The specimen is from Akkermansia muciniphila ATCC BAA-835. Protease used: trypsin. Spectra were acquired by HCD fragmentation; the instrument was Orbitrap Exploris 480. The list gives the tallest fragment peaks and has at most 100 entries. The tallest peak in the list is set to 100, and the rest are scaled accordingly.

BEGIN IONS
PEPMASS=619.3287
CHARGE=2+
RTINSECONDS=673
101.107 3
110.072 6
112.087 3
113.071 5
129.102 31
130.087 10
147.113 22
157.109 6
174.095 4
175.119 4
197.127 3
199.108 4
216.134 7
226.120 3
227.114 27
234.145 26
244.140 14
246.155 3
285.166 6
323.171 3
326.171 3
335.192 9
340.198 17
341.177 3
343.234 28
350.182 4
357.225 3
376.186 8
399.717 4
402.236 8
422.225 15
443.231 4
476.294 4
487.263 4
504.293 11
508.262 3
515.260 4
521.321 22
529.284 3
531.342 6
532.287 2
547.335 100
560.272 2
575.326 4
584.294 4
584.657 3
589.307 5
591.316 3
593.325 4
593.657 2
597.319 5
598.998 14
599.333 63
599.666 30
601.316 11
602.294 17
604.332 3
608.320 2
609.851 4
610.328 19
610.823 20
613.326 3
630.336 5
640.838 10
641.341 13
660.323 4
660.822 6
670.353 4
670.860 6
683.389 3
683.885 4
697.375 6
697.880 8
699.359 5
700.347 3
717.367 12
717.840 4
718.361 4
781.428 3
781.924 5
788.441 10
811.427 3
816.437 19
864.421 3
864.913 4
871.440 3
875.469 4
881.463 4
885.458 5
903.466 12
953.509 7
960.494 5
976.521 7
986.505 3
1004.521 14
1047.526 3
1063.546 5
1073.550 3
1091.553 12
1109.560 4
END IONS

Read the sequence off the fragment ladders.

The uncharged mass of the precursor at m/z 619.3287 (2+) is 1236.643 Da.

Here is the y series, read from the C-terminus and starting from water plus a proton (19.018):
y1 147.113: +128.095 = K
y2 234.145: +87.032 = S
y3 335.192: +101.047 = T
y4 422.225: +87.033 = S
y(n) 608.320: +186.095 = a gap, perhaps W, or S + V
How far from the last y ion to MH+? 629.33 = an unassigned stretch

From a start of one proton (1.007), the b ions read from the N-terminal end:
b2 285.166: +284.159 = a gap, perhaps Q + R
b4 529.284: +244.118 = a gap, perhaps F + P, or L/I + M
b5 630.336: +101.052 = T
b6 717.367: +87.031 = S
b7 816.437: +99.070 = V
b8 903.466: +87.029 = S
b9 1004.521: +101.055 = T
b10 1091.553: +87.032 = S
The gap from the last b ion to the whole peptide (MH+, less water) is 128.09, which corresponds to K

These steps get as far as {284.159}{244.118}TSVSTSK, leaving the gaps open.

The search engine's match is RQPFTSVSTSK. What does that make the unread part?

RQ accounts for the 284.159 gap (calc. 284.160).
PF accounts for the 244.118 gap (calc. 244.121).
Peptide mass: 1236.646 Da (calculated).

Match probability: 99%
Interpreted peaks:
| m/z | ion |
|---|---|
| 101.107 | immonium K |
| 112.087 | immonium R-NH3 |
| 129.102 | y1-H2O |
| 130.087 | y1-NH3 |
| 147.113 | y1 |
| 216.134 | y2-H2O |
| 234.145 | y2 |
| 285.166 | b2 |
| 335.192 | y3 |
| 350.182 | b6-H2O 2+ |
| 399.717 | b7-H2O 2+ |
| 422.225 | y4 |
| 443.231 | b8-H2O 2+ |
| 529.284 | b4 |
| 608.320 | y6 |
| 610.328 | prec-H2O 2+ |
| 610.823 | prec-NH3 2+ |
| 630.336 | b5 |
| 699.359 | b6-H2O |
| 700.347 | b6-NH3 |
| 717.367 | b6 |
| 788.441 | a7 |
| 816.437 | b7 |
| 875.469 | a8 |
| 885.458 | b8-H2O |
| 903.466 | b8 |
| 976.521 | a9 |
| 986.505 | b9-H2O |
| 1004.521 | b9 |
| 1063.546 | y10-H2O |
| 1073.550 | b10-H2O |
| 1091.553 | b10 |